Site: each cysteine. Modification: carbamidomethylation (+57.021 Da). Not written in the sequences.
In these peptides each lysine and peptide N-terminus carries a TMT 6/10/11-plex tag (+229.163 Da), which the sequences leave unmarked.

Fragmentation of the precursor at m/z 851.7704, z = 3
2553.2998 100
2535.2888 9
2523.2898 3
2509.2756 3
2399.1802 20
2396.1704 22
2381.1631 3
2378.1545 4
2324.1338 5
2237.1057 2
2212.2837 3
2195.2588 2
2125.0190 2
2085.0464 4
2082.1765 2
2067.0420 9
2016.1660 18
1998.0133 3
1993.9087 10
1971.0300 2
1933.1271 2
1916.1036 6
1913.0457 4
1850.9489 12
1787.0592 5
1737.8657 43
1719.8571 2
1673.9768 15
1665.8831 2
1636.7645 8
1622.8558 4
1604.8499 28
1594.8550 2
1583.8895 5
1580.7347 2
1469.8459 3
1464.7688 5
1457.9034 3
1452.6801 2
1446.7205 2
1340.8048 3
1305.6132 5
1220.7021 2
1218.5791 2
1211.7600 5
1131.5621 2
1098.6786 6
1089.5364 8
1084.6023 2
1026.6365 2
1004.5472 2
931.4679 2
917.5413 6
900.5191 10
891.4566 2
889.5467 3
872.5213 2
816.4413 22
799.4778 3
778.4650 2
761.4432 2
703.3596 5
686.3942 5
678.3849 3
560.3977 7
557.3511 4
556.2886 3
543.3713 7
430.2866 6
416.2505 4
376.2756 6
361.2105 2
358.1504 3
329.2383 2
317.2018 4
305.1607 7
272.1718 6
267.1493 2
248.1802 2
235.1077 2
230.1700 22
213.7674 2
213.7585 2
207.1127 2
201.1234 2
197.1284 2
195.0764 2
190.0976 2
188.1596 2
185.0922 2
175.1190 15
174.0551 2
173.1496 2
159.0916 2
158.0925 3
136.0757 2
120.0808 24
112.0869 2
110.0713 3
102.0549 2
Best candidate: SIIW(+31.99)RPSFSEGTDLFSFFR
Match probability: 90%
Next best: nothing close
Mods: dioxidation on W4 | Molecular formula: C117[13C]4H174N27[15N]O33 | Precursor mass error: -0.3 ppm | Matched intensity: 57% | Backbone bonds with an ion: 15 of 18 | Species: Homo sapiens
Peak assignments: Imm-E (102.05) | Imm-R-NH3 (112.09) | Imm-F (120.08) | y(1)-NH3 (158.09) | Imm-W (159.09) | y(1) (175.12) | PS internal (185.09) | SF-CO internal (207.11) | intact tag (230.17) | SF internal (235.11) | y(2)-NH3 (305.16) | b(1) (317.20) | b(2) (430.29) | b(3) (543.37) | y(4) (556.29) | y(5) (703.36) | b(4) (761.44) | y(6) (816.44) | a(5) (889.55) | b(5)-NH3 (900.52) | b(5) (917.54) | y(7) (931.47) | b(7)-NH3 (1084.60) | y(9) (1089.54) | y(10) (1218.58) | y(11) (1305.61) | y(12) (1452.68) | b(10) (1464.77) | y(14) (1636.76) | b(13)-H2O (1719.86) | b(13) (1737.87) | b(14) (1850.95) | y(16)-NH3 (1993.91) | b(15) (1998.01) | b(16)-H2O (2067.04) | b(16) (2085.05) | y(18) (2237.11) | precursor (2553.30)

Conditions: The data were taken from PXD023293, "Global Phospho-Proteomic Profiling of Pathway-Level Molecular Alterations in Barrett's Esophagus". Sample organism: Homo sapiens. Sample conditions: material: esophageal biopsy; multiplexed: Barrett's esophagus, paired adjacent normal and non-Barrett's control biopsies. The peptides result from digestion with trypsin. What were the spectra measured on? Q Exactive HF-X. Fragment peaks have been charge-reduced to 1+ wherever their charge could be determined.